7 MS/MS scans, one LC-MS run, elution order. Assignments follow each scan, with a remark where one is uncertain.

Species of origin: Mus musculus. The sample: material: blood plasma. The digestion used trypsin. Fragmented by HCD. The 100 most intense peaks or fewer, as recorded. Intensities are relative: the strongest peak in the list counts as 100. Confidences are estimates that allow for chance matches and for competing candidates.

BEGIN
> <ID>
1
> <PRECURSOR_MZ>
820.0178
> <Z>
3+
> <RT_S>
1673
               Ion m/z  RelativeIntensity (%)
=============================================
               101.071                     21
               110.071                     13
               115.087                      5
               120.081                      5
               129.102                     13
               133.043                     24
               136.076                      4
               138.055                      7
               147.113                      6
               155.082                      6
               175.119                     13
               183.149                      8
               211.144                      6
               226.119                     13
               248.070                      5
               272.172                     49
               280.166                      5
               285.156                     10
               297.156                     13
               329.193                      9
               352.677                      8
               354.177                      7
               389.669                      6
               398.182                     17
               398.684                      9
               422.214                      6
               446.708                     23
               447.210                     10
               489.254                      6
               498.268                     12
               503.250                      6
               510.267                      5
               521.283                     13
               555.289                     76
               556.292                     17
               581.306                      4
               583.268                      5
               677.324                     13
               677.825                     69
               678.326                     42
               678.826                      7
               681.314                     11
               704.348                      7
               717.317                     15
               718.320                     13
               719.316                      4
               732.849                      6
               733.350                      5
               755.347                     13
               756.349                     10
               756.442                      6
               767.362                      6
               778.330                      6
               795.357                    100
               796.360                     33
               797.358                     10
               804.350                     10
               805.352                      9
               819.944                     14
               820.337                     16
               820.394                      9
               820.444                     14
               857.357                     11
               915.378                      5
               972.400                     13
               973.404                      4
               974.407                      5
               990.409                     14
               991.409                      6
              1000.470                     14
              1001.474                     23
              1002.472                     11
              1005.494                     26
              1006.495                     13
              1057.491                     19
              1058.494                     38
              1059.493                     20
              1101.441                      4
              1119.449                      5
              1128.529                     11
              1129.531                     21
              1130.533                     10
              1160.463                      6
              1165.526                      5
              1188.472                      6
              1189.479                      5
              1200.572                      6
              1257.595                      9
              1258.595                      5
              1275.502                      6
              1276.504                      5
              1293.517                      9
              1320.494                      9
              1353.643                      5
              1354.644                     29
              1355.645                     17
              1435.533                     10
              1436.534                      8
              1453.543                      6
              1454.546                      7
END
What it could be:
1) AVNHVC[Carbamidomethyl]NPLC[Carbamidomethyl]SSEGC[Carbamidomethyl]W[Dioxidation]GPEPR (90%)
Peak annotations:
  110.071 Imm-H
  133.043 Imm-C(cam)
  155.082 int GP
  175.119 y1
  183.149 int PL-CO
  211.144 int PL
  248.070 int C[Carbamidomethyl]S
  272.172 y2
  285.156 b3
  389.669 b7-NH3^2
  398.182 b7^2
  398.684 b7^2 isotope
  422.214 b4
  446.708 b8^2
  447.210 b8^2 isotope
  498.268 y4
  503.250 b9^2
  521.283 b5
  555.289 y5
  556.292 y5 isotope
  583.268 b10^2
  681.314 b6
  755.347 y6-H2O
  756.349 y6-H2O isotope
  767.362 a7
  778.330 b7-NH3
  795.357 b7
  796.360 b7 isotope
  797.358 b7 2nd isotope
  915.378 y7-H2O
  972.400 y8-H2O
  973.404 y8-H2O isotope
  974.407 y8-H2O 2nd isotope
  990.409 y8
  991.409 y8 isotope
  1005.494 b9
  1006.495 b9 isotope
  1101.441 y9-H2O
  1119.449 y9
  1165.526 b10
  1188.472 y10-H2O
  1189.479 y10-H2O isotope
  1275.502 y11-H2O
  1276.504 y11-H2O isotope
  1293.517 y11
  1435.533 y12-H2O
  1436.534 y12-H2O isotope
  1453.543 y12
  1454.546 y12 isotope

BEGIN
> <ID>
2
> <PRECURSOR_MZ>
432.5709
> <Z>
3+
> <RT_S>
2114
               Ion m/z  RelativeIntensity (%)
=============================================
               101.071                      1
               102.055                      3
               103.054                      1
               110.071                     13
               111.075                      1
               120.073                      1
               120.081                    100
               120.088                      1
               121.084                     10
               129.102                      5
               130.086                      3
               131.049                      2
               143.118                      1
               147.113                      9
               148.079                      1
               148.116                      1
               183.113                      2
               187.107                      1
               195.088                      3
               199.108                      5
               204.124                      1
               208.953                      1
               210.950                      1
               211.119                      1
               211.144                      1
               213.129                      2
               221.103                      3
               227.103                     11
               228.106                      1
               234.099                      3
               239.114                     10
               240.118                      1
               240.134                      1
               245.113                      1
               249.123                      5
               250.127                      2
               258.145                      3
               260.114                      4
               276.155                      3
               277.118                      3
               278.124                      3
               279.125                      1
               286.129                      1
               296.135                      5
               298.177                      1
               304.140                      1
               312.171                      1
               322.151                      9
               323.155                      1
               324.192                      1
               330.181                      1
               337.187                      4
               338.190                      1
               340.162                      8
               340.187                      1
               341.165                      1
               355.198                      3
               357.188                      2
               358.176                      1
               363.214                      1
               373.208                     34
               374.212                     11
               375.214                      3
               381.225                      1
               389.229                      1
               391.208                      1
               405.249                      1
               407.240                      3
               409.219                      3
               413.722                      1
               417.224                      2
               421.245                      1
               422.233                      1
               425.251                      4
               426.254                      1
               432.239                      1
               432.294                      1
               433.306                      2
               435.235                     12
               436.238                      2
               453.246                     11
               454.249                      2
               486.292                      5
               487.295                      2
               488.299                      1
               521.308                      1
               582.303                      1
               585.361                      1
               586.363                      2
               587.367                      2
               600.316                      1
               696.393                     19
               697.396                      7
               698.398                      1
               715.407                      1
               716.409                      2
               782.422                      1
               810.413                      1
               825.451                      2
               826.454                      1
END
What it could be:
1) HTTIFE[Dehydrated]VLPEK (85%)
2) other (15%)
Peak annotations:
  102.055 Imm-E
  110.071 Imm-H
  111.075 Imm-H isotope
  120.081 Imm-F
  121.084 Imm-F isotope
  129.102 y1-H2O
  130.086 y1-NH3
  147.113 y1
  148.116 y1 isotope
  187.107 y3^2
  199.108 int PE-CO
  211.119 a2
  211.144 int LP
  221.103 b2-H2O
  227.103 int PE
  228.106 int PE isotope
  239.114 b2
  240.118 b2 isotope
  258.145 y2-H2O
  276.155 y2
  312.171 a3
  322.151 b3-H2O
  323.155 b3-H2O isotope
  324.192 int E[Dehydrated]VL
  340.162 b3
  340.187 y6-NH3^2
  341.165 b3 isotope
  355.198 y3-H2O
  358.176 int FE[Dehydrated]V
  373.208 y3
  374.212 y3 isotope
  375.214 y3 2nd isotope
  413.722 y7-NH3^2
  421.245 int E[Dehydrated]VLP
  422.233 y7^2
  425.251 a4
  426.254 a4 isotope
  435.235 b4-H2O
  436.238 b4-H2O isotope
  453.246 b4
  454.249 b4 isotope
  486.292 y4
  487.295 y4 isotope
  488.299 y4 2nd isotope
  582.303 b5-H2O
  585.361 y5
  600.316 b5
  696.393 y6
  697.396 y6 isotope
  698.398 y6 2nd isotope
  782.422 a7
  810.413 b7
  825.451 y7-H2O
  826.454 y7-H2O isotope

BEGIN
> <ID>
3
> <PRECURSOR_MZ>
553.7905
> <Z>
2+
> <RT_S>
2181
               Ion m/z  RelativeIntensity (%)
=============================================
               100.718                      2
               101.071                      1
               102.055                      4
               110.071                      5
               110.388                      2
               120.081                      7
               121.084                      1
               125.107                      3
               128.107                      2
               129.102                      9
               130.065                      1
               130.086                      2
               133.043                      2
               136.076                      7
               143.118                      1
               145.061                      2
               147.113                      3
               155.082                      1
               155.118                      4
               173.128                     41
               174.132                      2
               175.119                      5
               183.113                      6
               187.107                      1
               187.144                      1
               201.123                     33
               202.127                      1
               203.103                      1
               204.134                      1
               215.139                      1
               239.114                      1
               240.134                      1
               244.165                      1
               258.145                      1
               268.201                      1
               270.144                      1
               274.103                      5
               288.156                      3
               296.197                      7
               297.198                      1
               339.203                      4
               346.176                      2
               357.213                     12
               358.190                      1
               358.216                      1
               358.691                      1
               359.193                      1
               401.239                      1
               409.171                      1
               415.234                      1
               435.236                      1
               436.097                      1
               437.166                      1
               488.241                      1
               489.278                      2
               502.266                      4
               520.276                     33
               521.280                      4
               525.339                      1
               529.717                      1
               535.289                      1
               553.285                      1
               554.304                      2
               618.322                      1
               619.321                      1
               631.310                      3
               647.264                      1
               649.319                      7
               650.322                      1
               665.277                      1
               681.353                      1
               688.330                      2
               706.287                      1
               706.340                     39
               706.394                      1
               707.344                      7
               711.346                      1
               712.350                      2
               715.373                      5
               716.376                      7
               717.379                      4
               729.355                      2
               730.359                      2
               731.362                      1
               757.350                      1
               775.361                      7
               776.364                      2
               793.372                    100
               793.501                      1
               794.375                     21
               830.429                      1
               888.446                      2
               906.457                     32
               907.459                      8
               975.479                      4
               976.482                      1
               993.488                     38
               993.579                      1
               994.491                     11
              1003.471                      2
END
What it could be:
1) LSISGEYN[Ammonia-loss]LK (75%)
2) other (25%)
Peak annotations:
  102.055 Imm-E
  129.102 y1-H2O
  130.086 y1-NH3
  136.076 Imm-Y
  145.061 int SG
  147.113 y1
  173.128 a2
  174.132 a2 isotope
  183.113 b2-H2O
  201.123 b2
  202.127 b2 isotope
  240.134 int ISG-H2O
  258.145 int ISG
  270.144 int SIS-H2O
  274.103 int SGE
  288.156 int SIS
  296.197 b3-H2O
  297.198 b3-H2O isotope
  339.203 y3-H2O
  357.213 y3
  358.216 y3 isotope
  401.239 b4
  437.166 int SGEY
  488.241 y9-H2O^2
  502.266 y4-H2O
  520.276 y4
  521.280 y4 isotope
  631.310 y5-H2O
  649.319 y5
  650.322 y5 isotope
  688.330 y6-H2O
  706.340 y6
  707.344 y6 isotope
  775.361 y7-H2O
  776.364 y7-H2O isotope
  793.372 y7
  794.375 y7 isotope
  888.446 y8-H2O
  906.457 y8
  907.459 y8 isotope
  975.479 y9-H2O
  976.482 y9-H2O isotope
  993.488 y9
  994.491 y9 isotope

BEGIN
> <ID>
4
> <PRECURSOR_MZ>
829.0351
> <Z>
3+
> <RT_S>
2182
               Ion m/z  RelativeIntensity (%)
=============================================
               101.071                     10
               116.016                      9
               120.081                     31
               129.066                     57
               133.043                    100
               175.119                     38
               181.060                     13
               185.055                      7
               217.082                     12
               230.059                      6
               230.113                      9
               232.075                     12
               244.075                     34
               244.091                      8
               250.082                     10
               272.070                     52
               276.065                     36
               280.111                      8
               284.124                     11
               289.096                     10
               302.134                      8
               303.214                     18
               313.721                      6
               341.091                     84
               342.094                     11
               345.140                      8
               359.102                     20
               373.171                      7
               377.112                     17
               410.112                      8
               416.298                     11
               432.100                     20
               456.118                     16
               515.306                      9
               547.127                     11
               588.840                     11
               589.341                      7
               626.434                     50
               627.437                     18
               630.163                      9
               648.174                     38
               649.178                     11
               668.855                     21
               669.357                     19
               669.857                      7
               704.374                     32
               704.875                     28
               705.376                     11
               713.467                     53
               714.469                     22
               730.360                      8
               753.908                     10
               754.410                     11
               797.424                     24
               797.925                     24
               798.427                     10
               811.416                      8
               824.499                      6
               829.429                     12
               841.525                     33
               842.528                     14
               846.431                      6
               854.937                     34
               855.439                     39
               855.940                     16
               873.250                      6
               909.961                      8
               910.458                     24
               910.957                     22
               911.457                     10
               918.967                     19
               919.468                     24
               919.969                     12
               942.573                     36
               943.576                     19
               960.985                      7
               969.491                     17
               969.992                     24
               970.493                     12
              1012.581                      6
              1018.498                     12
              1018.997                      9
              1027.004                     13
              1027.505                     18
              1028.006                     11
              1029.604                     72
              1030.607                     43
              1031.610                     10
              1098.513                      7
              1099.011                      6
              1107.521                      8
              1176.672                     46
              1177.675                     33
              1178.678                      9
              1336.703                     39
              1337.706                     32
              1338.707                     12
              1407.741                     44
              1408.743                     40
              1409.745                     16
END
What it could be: none found

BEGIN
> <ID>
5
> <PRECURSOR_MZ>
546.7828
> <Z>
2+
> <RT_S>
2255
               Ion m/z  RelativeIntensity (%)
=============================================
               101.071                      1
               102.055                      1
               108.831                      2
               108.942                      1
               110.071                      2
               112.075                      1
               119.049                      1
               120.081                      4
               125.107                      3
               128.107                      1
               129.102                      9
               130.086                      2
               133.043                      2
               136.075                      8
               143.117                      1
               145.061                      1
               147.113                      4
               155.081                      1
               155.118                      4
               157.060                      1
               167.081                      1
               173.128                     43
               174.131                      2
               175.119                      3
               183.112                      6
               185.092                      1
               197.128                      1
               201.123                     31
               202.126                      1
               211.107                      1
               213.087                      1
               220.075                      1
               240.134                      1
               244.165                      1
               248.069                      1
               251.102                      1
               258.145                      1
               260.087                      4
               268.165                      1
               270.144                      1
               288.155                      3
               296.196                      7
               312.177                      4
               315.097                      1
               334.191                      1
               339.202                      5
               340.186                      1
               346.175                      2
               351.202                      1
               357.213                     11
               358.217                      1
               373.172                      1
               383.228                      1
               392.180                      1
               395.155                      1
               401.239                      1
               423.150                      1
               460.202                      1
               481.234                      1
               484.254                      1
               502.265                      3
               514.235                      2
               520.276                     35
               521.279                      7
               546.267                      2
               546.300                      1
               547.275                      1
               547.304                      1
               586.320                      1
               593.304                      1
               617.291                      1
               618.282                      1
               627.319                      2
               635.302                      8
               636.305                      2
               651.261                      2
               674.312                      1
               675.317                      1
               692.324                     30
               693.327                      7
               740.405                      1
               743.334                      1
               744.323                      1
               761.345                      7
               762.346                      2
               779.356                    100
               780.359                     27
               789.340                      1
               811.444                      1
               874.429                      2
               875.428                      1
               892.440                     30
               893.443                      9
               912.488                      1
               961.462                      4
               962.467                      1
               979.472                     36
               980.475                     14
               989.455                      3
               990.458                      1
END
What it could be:
1) LSISGDYN[Ammonia-loss]LK (75%)
2) other (25%)
Peak annotations:
  129.102 y1-H2O
  130.086 y1-NH3
  136.075 Imm-Y
  145.061 int SG
  147.113 y1
  173.128 a2
  174.131 a2 isotope
  183.112 b2-H2O
  201.123 b2
  202.126 b2 isotope
  211.107 int N[Ammonia-loss]L
  240.134 int ISG-H2O
  258.145 int ISG
  260.087 int SGD
  270.144 int SIS-H2O
  288.155 int SIS
  296.196 b3-H2O
  339.202 y3-H2O
  340.186 y3-NH3
  357.213 y3
  358.217 y3 isotope
  373.172 int ISGD
  383.228 b4-H2O
  401.239 b4
  423.150 int SGDY
  481.234 y9-H2O^2
  502.265 y4-H2O
  520.276 y4
  521.279 y4 isotope
  617.291 y5-H2O
  618.282 y5-NH3
  635.302 y5
  636.305 y5 isotope
  674.312 y6-H2O
  675.317 y6-H2O isotope
  692.324 y6
  693.327 y6 isotope
  761.345 y7-H2O
  762.346 y7-H2O isotope
  779.356 y7
  780.359 y7 isotope
  874.429 y8-H2O
  875.428 y8-H2O isotope
  892.440 y8
  893.443 y8 isotope
  961.462 y9-H2O
  962.467 y9-H2O isotope
  979.472 y9
  980.475 y9 isotope

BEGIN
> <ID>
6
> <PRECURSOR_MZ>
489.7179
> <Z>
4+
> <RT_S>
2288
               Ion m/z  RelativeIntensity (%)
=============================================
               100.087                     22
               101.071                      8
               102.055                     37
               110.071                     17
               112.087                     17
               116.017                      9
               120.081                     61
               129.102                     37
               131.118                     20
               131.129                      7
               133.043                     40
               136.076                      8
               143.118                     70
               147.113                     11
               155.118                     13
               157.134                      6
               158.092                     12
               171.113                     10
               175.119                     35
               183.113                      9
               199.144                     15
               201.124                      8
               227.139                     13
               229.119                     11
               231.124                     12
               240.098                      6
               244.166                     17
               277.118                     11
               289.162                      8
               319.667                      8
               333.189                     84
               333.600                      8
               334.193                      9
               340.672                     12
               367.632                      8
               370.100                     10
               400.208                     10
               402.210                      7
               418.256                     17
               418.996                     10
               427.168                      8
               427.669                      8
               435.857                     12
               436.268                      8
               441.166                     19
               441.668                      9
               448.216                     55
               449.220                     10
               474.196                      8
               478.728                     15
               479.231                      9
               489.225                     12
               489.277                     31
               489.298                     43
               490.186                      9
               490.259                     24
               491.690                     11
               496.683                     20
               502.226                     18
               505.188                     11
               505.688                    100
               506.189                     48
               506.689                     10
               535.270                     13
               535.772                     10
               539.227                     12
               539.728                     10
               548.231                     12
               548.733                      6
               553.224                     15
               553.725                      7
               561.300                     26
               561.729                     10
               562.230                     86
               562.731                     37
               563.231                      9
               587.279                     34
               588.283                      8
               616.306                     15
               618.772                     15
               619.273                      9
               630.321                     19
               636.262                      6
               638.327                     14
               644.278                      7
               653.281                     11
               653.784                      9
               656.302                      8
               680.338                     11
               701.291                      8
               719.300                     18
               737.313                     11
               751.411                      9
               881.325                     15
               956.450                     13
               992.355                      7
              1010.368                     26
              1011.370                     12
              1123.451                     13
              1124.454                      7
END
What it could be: no confident match

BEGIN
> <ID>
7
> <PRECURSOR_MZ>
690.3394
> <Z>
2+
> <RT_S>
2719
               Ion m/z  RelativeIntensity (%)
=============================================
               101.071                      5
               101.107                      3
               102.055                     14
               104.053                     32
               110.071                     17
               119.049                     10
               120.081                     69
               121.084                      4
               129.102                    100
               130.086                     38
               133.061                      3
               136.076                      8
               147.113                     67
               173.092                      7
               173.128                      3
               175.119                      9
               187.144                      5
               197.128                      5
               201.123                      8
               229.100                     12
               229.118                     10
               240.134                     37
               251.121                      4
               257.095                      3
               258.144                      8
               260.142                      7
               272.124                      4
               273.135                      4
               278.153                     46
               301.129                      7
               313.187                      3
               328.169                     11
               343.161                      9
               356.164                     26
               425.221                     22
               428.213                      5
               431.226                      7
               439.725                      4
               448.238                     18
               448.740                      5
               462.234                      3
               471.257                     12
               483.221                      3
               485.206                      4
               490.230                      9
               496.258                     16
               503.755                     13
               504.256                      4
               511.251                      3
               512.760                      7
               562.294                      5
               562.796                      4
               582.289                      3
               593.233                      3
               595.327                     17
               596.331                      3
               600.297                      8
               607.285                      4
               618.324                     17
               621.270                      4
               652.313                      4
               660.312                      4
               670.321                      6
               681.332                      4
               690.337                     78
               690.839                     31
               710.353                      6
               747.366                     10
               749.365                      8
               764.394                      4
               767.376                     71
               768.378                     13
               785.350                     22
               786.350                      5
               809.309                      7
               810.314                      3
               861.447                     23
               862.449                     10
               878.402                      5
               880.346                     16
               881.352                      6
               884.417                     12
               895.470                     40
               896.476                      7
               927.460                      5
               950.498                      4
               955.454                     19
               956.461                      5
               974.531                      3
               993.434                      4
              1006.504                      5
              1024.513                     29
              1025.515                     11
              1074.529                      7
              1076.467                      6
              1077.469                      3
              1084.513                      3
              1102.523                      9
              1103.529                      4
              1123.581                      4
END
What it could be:
1) C[Pyro-carbamidomethyl]LVEKGDVAFMK (75%)
2) other (25%)
Peak annotations:
  101.107 Imm-K
  102.055 Imm-E
  104.053 Imm-M
  120.081 Imm-F
  121.084 Imm-F isotope
  129.102 y1-H2O
  130.086 y1-NH3
  147.113 y1
  201.123 int VE-CO
  229.100 a2
  229.118 int VE
  240.134 int EK-H2O
  257.095 b2
  258.144 int EK
  260.142 y2-H2O
  272.124 int GDV
  278.153 y2
  328.169 a3
  343.161 int GDVA
  356.164 b3
  425.221 y3
  439.725 y8-NH3^2
  448.238 y8^2
  448.740 y8^2 isotope
  485.206 b4
  496.258 y4
  503.755 y9-H2O^2
  504.256 y9-H2O^2 isotope
  512.760 y9^2
  562.294 y10^2
  562.796 y10^2 isotope
  595.327 y5
  596.331 y5 isotope
  652.313 b6-H2O
  670.321 b6
  681.332 precursor-H2O^2
  690.337 precursor^2
  690.839 precursor^2 isotope
  710.353 y6
  749.365 y7-H2O
  767.376 y7
  768.378 y7 isotope
  785.350 b7
  786.350 b7 isotope
  884.417 b8
  895.470 y8
  896.476 y8 isotope
  927.460 a9
  955.454 b9
  956.461 b9 isotope
  1006.504 y9-H2O
  1024.513 y9
  1025.515 y9 isotope
  1074.529 a10
  1084.513 b10-H2O
  1102.523 b10
  1103.529 b10 isotope
  1123.581 y10